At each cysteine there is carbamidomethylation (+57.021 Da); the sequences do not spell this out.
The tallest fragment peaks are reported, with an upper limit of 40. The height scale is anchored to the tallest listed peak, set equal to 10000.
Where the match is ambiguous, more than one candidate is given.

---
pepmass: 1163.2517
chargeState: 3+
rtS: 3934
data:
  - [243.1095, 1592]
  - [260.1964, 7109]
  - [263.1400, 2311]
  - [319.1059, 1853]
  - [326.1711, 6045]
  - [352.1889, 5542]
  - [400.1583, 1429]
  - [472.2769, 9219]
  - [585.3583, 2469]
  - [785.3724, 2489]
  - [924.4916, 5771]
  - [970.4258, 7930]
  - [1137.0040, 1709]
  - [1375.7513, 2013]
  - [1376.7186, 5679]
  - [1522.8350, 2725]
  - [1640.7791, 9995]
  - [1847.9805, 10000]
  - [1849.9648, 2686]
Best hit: CASVAAMAHAPFIGNAAPEVFGEESFLKLPDLK (90%)
Modifications: only the fixed ones; Calculated monoisotopic mass: 3486.7316 Da; Matched intensity: 80%; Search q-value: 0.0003; Source protein: Type VI secretion protein (MXAN_4808, Q1D304); Position in protein: 180-212
Marked peaks: internal GNA at 243.1095, y(2) at 260.1964, b(3) at 319.1059, internal PEV at 326.1711, b(4)-H2O at 400.1583, y(4) at 472.2769, y(5) at 585.3583, b(16)²⁺ at 785.3724, y(16)²⁺ at 924.4916, b(10) at 970.4258, y(12) at 1375.7513, y(13) at 1522.8350, b(17) at 1640.7791, y(16) at 1847.9805

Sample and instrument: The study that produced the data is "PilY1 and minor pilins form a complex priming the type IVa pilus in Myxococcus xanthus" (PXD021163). The sample derives from Myxococcus xanthus DK 1622. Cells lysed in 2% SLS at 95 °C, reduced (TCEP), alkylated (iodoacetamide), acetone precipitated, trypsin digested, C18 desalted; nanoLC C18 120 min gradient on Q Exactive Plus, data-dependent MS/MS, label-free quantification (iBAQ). Protease used: trypsin.